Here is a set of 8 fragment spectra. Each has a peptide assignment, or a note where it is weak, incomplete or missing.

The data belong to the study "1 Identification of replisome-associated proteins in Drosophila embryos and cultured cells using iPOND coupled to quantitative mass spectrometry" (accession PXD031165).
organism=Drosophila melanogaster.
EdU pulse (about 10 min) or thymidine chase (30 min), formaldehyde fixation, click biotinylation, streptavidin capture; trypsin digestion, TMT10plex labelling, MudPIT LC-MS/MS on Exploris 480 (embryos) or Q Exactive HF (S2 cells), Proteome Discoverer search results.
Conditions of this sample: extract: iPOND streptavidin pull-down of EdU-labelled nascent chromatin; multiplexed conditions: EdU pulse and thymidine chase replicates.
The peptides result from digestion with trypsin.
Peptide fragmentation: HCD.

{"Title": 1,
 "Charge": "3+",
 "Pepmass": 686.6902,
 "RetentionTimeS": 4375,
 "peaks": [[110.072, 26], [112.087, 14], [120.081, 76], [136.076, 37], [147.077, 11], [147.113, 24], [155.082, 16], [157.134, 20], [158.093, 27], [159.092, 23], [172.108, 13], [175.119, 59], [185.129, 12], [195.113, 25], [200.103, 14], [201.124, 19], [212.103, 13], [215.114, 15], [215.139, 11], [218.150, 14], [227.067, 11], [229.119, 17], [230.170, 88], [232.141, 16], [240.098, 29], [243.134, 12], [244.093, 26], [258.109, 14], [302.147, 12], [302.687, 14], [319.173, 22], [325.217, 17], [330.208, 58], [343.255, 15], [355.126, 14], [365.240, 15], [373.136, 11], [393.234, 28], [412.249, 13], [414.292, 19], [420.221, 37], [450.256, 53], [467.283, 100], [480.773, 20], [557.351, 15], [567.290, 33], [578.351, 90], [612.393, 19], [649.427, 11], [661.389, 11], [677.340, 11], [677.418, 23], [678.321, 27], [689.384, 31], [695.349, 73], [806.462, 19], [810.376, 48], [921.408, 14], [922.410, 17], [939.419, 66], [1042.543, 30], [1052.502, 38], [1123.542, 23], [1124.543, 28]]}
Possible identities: unknown

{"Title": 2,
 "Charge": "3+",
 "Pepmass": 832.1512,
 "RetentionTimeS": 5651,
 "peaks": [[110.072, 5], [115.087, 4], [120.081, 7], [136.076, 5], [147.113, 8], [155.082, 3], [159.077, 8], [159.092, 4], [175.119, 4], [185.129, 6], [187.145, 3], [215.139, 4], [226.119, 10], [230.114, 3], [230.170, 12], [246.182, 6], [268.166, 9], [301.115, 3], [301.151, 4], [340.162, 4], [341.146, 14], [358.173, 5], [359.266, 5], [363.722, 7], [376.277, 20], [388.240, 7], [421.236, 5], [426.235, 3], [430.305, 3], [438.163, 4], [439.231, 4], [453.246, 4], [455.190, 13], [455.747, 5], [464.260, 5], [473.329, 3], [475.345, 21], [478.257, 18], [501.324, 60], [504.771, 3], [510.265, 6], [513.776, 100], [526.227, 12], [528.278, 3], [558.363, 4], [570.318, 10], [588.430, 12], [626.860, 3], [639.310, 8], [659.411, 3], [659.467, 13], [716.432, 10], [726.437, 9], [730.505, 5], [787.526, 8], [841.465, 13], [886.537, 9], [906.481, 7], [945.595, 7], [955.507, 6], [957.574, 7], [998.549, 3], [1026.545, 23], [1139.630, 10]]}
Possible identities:
1. SALPQDNALLATLAGLGTGAAIVK[TMT6plex], probability 0.90
Peaks accounted for: {"y1": 376.277, "y2": 475.345, "y3": 588.430, "y4": 659.467, "y5": 730.505, "y6": 787.526, "y8": 945.595, "b2": 159.077, "intact tag": 230.170}

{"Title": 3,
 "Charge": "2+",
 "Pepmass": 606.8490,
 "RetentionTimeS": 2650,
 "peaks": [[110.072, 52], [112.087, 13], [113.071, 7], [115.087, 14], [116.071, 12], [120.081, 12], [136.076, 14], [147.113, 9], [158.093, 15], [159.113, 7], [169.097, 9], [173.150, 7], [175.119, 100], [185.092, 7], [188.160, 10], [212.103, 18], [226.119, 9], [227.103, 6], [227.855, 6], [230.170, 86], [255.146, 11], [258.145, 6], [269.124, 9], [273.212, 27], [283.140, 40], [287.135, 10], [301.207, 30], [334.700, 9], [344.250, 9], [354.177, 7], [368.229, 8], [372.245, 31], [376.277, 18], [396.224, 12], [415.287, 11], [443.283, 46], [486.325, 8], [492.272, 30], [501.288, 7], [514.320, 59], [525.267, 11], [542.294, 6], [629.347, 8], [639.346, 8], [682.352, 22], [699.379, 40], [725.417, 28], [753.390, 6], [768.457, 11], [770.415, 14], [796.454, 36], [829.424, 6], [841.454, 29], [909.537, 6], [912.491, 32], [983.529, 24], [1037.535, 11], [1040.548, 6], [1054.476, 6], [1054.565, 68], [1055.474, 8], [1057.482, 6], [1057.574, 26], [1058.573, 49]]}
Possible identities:
1. [TMT6plex]-AAAAPGGAIER, probability 0.99
Peaks accounted for: {"y1": 175.119, "y7": 699.379, "y8": 770.415, "y9": 841.454, "y10": 912.491, "b1": 301.207, "b2": 372.245, "b3": 443.283, "b4": 514.320, "b7": 725.417, "b8": 796.454, "b9": 909.537, "y1-NH3": 158.093, "y2-NH3": 287.135, "y7-NH3": 682.352, "y8-NH3": 753.390, "a1": 273.212, "a2": 344.250, "a3": 415.287, "a4": 486.325, "a8": 768.457, "AP internal": 169.097, "PGG internal": 212.103, "APG internal": 226.119, "APGG internal": 283.140, "PGGAI internal": 396.224, "PGGAIE internal": 525.267, "immonium R-NH3": 112.087, "intact tag": 230.170}

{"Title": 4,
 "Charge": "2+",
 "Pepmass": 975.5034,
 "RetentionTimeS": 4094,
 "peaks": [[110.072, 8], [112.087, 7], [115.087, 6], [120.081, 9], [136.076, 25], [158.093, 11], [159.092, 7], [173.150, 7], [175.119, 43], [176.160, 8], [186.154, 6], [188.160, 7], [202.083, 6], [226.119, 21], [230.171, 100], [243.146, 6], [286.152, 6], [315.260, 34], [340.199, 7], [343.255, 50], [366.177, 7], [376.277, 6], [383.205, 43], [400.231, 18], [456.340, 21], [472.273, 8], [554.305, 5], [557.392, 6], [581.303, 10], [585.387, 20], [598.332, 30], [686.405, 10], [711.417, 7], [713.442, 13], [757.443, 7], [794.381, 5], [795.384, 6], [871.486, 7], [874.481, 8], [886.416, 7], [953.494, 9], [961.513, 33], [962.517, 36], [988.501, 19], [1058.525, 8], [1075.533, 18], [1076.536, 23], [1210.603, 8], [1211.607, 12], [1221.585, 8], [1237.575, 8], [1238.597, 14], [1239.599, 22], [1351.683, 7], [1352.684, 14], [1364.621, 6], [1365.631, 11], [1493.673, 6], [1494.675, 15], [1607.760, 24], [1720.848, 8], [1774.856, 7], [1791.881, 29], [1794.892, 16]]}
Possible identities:
1. [TMT6plex]-LLEQC[Carbamidomethyl]DSYIPTPQR at M+1, probability 0.99
Peaks accounted for: {"y1": 175.119, "y3": 400.231, "y5": 598.332, "y6": 711.417, "y7": 874.481, "y8": 961.513, "y9": 1076.536, "y11": 1364.621, "y12": 1493.673, "b1": 343.255, "b2": 456.340, "b3": 585.387, "b4": 713.442, "b6": 988.501, "b7": 1075.533, "b8": 1238.597, "b9": 1351.683, "y1-NH3": 158.093, "y2-NH3": 286.152, "y3-NH3": 383.205, "y5-NH3": 581.303, "y9-H2O": 1058.525, "a1": 315.260, "a3": 557.392, "a8": 1210.603, "PQ internal": 226.119, "immonium R-NH3": 112.087, "immonium Y": 136.076, "intact tag": 230.171, "y8 iso1": 962.517, "a8 iso1": 1211.607, "b8 iso1": 1239.599, "b9 iso1": 1352.684, "y11 iso1": 1365.631, "y12 iso1": 1494.675}

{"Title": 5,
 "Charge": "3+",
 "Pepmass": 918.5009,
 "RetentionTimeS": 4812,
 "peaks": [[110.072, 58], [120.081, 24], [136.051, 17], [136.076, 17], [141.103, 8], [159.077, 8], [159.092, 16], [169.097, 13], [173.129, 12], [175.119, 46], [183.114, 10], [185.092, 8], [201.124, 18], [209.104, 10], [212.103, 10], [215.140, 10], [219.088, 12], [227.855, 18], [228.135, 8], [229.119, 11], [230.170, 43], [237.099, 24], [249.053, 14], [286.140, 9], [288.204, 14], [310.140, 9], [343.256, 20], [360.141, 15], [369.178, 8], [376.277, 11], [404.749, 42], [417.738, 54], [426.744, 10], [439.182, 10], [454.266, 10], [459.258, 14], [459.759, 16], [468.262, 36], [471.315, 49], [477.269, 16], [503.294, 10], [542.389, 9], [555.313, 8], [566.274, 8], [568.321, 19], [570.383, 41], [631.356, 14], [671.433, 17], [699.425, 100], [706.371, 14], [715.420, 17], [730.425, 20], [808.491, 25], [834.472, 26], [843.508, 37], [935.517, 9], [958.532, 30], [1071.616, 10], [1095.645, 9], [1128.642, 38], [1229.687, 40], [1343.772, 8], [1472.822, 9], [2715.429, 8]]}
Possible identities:
1. [TMT6plex]-LQVEH[Oxidation]TVTEEITGIDLVQSQIR, probability 0.75
Peaks accounted for: {"y1": 175.119, "y2": 288.204, "y4": 503.294, "y5": 631.356, "y6": 730.425, "y7": 843.508, "y8": 958.532, "y9": 1071.616, "y10": 1128.642, "y11": 1229.687, "b1": 343.256, "b2": 471.315, "b3": 570.383, "b4": 699.425, "b5(2+)": 426.744, "b6(2+)": 477.269, "b10(2+)": 706.371, "b5-H2O": 834.472, "b5-H2O(2+)": 417.738, "b6-H2O": 935.517, "b6-H2O(2+)": 468.262, "b8-H2O(2+)": 568.321, "a3": 542.389, "a4": 671.433, "TG internal": 159.077, "TV-CO internal": 173.129, "TV-H2O internal": 183.114, "TV internal": 201.124, "IT internal": 215.140, "QV internal": 228.135, "VE internal": 229.119, "GID internal": 286.140, "TEE internal": 360.141, "immonium H": 110.072, "intact tag": 230.170}

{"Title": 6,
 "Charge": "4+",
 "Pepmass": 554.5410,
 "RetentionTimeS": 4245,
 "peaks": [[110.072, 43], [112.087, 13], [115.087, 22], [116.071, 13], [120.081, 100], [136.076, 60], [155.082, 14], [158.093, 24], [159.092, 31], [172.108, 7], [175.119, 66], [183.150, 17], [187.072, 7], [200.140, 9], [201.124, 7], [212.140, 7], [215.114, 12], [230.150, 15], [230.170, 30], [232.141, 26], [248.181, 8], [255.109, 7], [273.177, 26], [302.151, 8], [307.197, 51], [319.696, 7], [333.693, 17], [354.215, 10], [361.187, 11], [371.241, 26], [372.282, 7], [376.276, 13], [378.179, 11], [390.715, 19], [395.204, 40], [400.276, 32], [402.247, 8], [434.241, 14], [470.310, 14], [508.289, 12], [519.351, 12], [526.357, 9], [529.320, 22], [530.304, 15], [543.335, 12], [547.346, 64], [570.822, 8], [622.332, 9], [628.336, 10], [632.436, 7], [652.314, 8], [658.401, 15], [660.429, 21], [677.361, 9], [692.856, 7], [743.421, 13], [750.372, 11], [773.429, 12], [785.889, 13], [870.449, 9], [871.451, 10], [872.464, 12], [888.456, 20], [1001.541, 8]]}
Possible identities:
1. [TMT6plex]-FGPLADEDRIFTN[Deamidated]LYGR at M+1, probability 0.75
Peaks accounted for: {"y1": 175.119, "y2": 232.141, "y3": 395.204, "y4": 508.289, "y7": 871.451, "y9(2+)": 570.822, "y10(2+)": 628.336, "y11(2+)": 692.856, "y12(2+)": 750.372, "y13(2+)": 785.889, "y1-NH3": 158.093, "y2-NH3": 215.114, "y3-NH3": 378.179, "immonium R-NH3": 112.087, "immonium F": 120.081, "immonium Y": 136.076}

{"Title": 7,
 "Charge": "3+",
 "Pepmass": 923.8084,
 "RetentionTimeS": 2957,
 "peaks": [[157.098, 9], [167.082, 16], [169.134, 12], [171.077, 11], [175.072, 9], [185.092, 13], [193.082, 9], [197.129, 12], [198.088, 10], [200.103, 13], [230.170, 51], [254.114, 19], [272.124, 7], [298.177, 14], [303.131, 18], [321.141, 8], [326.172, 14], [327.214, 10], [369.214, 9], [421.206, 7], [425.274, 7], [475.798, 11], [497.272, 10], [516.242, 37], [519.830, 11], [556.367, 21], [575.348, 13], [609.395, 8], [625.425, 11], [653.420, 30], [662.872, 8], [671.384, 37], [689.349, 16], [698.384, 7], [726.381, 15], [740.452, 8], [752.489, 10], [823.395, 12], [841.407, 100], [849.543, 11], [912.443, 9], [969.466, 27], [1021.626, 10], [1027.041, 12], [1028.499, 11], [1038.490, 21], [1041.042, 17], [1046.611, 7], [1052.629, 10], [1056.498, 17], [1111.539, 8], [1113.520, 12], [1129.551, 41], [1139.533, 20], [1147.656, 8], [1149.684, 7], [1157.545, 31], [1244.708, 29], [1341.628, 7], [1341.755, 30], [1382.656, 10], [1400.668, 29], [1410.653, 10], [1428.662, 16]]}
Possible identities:
1. ERTEPLDAGSTPSSPPTK[TMT6plex]PVTAQSS, probability 0.99
Peaks accounted for: {"y2": 193.082, "y3": 321.141, "y7": 689.349, "y8": 1046.611, "y9": 1147.656, "y10": 1244.708, "y11": 1341.755, "y11(2+)": 671.384, "b4": 516.242, "b6": 726.381, "b7": 841.407, "b7(2+)": 421.206, "b8": 912.443, "b9": 969.466, "b10": 1056.498, "b11": 1157.545, "b13": 1341.628, "b14": 1428.662, "b18(2+)": 1041.042, "y2-H2O": 175.072, "y3-H2O": 303.131, "y11-NH3(2+)": 662.872, "b7-H2O": 823.395, "b10-H2O": 1038.490, "b11-H2O": 1139.533, "b14-H2O": 1410.653, "a6": 698.384, "a10": 1028.499, "a11": 1129.551, "a14": 1400.668, "PS-CO internal": 157.098, "PS-H2O internal": 167.082, "PV-CO internal": 169.134, "PS internal": 185.092, "PV internal": 197.129, "AQ internal": 200.103, "PSS-H2O internal": 254.114, "PSS internal": 272.124, "PVT internal": 298.177, "PLD internal": 326.172, "PVTA internal": 369.214, "PVTAQ internal": 497.272, "PTK[TMT6plex] internal": 556.367, "PPTK[TMT6plex] internal": 653.420, "PTK[TMT6plex]PV internal": 752.489, "PPTK[TMT6plex]PV internal": 849.543, "intact tag": 230.170}

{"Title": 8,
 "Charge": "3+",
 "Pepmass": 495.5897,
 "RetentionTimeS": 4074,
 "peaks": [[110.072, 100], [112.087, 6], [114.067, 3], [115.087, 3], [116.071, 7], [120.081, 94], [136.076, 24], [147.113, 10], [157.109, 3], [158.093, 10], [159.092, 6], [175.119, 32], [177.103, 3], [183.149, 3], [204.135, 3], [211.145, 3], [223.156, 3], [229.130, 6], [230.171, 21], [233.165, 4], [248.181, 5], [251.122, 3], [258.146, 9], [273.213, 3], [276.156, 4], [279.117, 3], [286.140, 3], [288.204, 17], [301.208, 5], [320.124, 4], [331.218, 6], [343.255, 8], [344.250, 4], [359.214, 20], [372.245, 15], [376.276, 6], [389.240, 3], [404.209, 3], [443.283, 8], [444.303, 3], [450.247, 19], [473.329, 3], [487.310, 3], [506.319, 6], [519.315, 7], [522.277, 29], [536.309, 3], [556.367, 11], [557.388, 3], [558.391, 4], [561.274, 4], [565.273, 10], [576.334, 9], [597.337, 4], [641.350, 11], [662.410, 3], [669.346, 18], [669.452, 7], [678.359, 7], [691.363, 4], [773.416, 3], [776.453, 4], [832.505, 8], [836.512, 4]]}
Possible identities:
1. [TMT6plex]-EYFHLDGFAR at M+1, probability 0.99
Peaks accounted for: {"y1": 175.119, "y4": 450.247, "y5": 565.273, "y6": 678.359, "b1": 359.214, "b2": 522.277, "b3": 669.346, "y1-H2O": 157.109, "y1-NH3": 158.093, "y2-NH3": 229.130, "a1": 331.218, "a3": 641.350, "LDG internal": 286.140, "DGF internal": 320.124, "immonium H": 110.072, "immonium R-NH3": 112.087, "immonium F": 120.081, "immonium Y": 136.076, "intact tag": 230.171}